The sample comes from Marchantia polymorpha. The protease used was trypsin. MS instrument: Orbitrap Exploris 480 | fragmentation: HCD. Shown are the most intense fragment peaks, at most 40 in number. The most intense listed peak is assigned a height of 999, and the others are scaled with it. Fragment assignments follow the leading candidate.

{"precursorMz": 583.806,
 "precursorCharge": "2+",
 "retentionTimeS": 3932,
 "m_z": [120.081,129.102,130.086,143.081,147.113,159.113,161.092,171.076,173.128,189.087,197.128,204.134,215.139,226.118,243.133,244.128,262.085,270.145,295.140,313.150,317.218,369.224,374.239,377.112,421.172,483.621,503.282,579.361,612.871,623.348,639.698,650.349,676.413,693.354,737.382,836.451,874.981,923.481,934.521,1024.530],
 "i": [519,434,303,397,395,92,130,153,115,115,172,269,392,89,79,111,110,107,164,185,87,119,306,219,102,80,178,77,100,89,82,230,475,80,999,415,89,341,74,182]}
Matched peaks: 147.113 = y(1) +K; 204.134 = y(2) +G; 317.218 = y(3) +L; 374.239 = y(4) +G; 503.282 = y(5) +E; 650.349 = y(6) +F; 737.382 = y(7) +S; 836.451 = y(8) +V; 923.481 = y(9) +S; 1024.530 = y(10) +T; 143.081 = b(2) +AA; 244.128 = b(3) +T; 129.102 = y(1)-18; 130.086 = y(1)-17; 226.118 = b(3)-18; 313.150 = b(4)-18; 161.092 = int. TS-28; 171.076 = int. TS-18; 189.087 = int. TS; 421.172 = int. SFEG; 120.081 = imm. F
Top candidate: AATSVSFEGLGK [0.99]
Mods: none; Molecular formula: C51H83N13O18; Monoisotopic mass: 1165.5979 Da; Matched intensity: 69%; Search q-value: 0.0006; Measured neutral mass: 1165.597 Da; Order not shown by the fragments: none